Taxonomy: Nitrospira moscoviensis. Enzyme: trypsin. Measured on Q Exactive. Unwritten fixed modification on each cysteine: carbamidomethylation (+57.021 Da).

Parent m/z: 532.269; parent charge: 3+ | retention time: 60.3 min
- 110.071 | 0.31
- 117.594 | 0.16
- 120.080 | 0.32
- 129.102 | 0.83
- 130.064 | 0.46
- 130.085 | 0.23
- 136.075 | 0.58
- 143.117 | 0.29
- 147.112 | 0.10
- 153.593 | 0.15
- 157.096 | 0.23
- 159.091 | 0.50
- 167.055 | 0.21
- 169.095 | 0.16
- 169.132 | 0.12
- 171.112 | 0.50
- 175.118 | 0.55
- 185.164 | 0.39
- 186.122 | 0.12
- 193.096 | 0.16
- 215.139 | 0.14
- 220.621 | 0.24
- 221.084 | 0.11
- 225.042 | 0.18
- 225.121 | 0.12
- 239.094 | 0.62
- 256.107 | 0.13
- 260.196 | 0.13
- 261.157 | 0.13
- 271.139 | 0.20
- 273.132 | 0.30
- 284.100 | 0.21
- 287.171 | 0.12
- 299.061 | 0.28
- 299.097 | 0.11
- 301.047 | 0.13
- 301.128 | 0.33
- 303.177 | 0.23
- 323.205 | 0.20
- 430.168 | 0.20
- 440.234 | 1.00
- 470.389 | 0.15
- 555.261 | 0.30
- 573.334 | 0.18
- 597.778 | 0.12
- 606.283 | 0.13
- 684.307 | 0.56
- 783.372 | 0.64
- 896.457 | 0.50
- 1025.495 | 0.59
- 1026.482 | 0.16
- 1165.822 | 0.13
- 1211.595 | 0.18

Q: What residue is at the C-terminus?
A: Arginine (R).

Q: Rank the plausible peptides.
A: IGVNWELVEDHGAR
Probability: 0.99

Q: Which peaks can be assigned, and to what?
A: y1 +R 175.118, y3 +GA 303.177, y4 +H 440.234, y4^2+ 220.621, y5 +D 555.261, y6 +E 684.307, y7 +V 783.372, y8 +L 896.457, y9 +E 1025.495, y10^2+ +W 606.283, b2 +IG 171.112, y10-17^2+ 597.778, a2 143.117, internal GV-28 129.102, internal GV 157.096, internal GVN 271.139, internal NW-28 273.132, internal NW 301.128, internal NWE 430.168, imm. H 110.071, imm. W 159.091

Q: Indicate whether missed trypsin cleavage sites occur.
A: It has none.